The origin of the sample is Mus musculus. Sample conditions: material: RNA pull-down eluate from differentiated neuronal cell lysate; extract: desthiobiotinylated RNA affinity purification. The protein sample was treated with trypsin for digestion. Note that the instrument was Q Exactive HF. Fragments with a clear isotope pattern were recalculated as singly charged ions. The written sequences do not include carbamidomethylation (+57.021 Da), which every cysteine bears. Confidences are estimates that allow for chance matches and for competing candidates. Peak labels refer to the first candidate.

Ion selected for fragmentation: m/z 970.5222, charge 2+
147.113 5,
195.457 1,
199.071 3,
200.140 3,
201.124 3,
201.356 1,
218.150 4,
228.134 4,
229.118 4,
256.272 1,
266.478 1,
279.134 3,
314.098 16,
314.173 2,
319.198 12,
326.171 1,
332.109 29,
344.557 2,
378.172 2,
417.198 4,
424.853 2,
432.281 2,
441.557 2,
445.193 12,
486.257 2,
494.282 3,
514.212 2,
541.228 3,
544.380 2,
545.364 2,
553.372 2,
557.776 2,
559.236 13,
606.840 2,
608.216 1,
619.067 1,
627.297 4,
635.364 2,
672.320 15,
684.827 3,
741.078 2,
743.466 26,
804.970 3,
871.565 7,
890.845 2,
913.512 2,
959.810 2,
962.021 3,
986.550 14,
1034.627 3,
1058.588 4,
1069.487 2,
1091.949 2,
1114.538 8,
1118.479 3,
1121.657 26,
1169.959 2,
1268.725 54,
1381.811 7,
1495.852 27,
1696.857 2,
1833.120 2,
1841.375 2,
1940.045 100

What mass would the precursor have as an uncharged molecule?
Multiplying (m/z − 1.00728) by 2 gives a neutral mass of 1939.030 Da.

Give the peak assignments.
147.113 is y1+, 218.150 is y2+, 319.198 is y3+, 432.281 is y4+, 545.364 is y5+, 743.466 is y7+, 871.565 is y8+, 1034.627 is y9+, 1121.657 is y10+, 1268.725 is y11+, 1381.811 is y12+, 1495.852 is y13+, 804.970 is y14++, 332.109 is b3+, 445.193 is b4+, 559.236 is b5+, 672.320 is b6+, 1069.487 is b9+, 200.140 is y2-H2O+, 201.124 is y2-NH3+, 199.071 is b2-H2O+, 314.098 is b3-H2O+, 541.228 is b5-H2O+, 417.198 is a4+, 1940.045 is precursor+, 228.134 is int(IN), 229.118 is int(DI)

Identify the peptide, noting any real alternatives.
DTDINIFSYKPTLLTAK
Confidence in the match: 99%

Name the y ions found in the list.
y1, y2, y3, y4, y5, y7, y8, y9, y10, y11, y12, y13 and y14.